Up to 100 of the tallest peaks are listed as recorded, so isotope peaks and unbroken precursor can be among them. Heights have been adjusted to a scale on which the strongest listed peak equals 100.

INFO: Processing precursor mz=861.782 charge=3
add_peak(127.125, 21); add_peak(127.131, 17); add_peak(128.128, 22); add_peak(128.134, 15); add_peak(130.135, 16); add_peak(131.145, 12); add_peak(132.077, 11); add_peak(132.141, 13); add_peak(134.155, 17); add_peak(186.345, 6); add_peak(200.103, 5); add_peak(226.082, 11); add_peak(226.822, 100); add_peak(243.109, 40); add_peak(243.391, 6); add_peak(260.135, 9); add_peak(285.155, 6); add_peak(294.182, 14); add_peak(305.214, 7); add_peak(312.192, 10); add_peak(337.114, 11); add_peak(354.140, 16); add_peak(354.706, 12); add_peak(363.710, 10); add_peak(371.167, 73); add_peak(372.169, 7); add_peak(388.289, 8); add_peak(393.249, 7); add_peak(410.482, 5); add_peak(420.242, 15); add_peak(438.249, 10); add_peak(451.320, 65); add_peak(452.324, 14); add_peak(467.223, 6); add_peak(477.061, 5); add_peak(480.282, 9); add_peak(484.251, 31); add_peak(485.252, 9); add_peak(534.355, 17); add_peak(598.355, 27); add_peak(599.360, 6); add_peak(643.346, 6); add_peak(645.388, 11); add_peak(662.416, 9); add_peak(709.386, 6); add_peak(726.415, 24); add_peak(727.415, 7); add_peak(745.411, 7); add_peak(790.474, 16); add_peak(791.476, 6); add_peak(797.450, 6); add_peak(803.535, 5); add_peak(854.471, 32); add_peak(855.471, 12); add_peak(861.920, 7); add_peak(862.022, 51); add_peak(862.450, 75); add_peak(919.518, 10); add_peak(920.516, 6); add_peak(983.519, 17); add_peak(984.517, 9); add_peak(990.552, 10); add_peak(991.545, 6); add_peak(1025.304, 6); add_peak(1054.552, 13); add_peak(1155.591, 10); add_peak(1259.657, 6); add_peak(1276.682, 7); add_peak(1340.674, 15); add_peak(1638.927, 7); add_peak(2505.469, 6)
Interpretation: NQQLPLTVSYVGQTAEGAQM(ox)K(tmtpro)
Reliability: 0.99
Modifications: oxidation on M20 and a TMTpro tag on K21; Chemical formula: C105[13C]7H184N28[15N]2O37S; Explained intensity: 64%; Bond coverage: 12 of 20; Stretches of unproven order: N1-Q2, P5-V11, G12-Q13
What each peak is: 127.125 = reporter ion; 127.131 = reporter ion; 128.128 = reporter ion; 128.134 = reporter ion; 130.135 = reporter ion; 131.145 = reporter ion; 132.141 = reporter ion; 134.155 = reporter ion; 200.103 = AQ internal; 226.082 = b2-NH3; 243.109 = b2; 285.155 = VGQ internal; 294.182 = PLT-H2O internal; 305.214 = tag ion; 312.192 = PLT internal; 354.140 = b3-NH3; 363.710 = y3++; 371.167 = b3; 372.169 = b3 13C; 451.320 = y1; 452.324 = y1 13C; 467.223 = b4-NH3; 484.251 = b4; 485.252 = b4 13C; 534.355 = y2-CH4SO; 598.355 = y2; 599.360 = y2 13C; 662.416 = y3-CH4SO; 709.386 = y3-NH3; 726.415 = y3; 727.415 = y3 13C; 790.474 = y5-CH4SO; 791.476 = y5-CH4SO 13C; 797.450 = y4; 854.471 = y5; 855.471 = y5 13C; 919.518 = y6-CH4SO; 920.516 = y6-CH4SO 13C; 983.519 = y6; 984.517 = y6 13C; 990.552 = y7-CH4SO; 1054.552 = y7; 1155.591 = y8; 1276.682 = y10-CH4SO; 1340.674 = y10

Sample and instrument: Enzymatic digestion was performed using trypsin. For these measurements the instrument was Orbitrap Fusion Lumos.